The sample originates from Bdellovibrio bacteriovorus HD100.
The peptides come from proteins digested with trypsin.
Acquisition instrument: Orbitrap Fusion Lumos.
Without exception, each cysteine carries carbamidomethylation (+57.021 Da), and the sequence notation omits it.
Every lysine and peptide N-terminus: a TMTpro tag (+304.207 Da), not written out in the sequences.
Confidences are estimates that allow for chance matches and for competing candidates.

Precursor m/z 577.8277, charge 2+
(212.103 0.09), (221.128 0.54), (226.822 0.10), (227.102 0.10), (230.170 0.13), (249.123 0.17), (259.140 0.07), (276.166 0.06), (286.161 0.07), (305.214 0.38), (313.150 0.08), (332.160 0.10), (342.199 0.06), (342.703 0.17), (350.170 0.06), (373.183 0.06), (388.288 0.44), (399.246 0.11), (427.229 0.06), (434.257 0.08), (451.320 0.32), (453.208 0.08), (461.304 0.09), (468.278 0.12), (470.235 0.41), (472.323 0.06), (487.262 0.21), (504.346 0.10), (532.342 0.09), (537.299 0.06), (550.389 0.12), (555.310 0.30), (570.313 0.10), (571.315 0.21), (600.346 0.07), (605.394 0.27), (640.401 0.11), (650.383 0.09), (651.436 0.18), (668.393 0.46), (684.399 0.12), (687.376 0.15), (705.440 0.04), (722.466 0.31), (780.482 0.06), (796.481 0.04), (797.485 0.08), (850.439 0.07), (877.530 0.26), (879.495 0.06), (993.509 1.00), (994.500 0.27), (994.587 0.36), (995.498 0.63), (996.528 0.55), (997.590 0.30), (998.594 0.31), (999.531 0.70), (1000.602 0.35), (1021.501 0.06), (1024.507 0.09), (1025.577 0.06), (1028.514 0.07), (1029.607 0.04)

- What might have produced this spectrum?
  YSLPNTR (prob. 95%)

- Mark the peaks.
  259.140	y2-NH3
276.166	y2
305.214	cleaved tag
373.183	y3-NH3
468.278	b1
470.235	y4-NH3
487.262	y4
537.299	b2-H2O
555.310	b2
600.346	y5
640.401	a3
650.383	b3-H2O
668.393	b3
687.376	y6
879.495	b5
Looks chimeric with: EHILLAR [z=2] - y4 472.323, b2 571.315, b3 684.399, y6 722.466, b4 797.485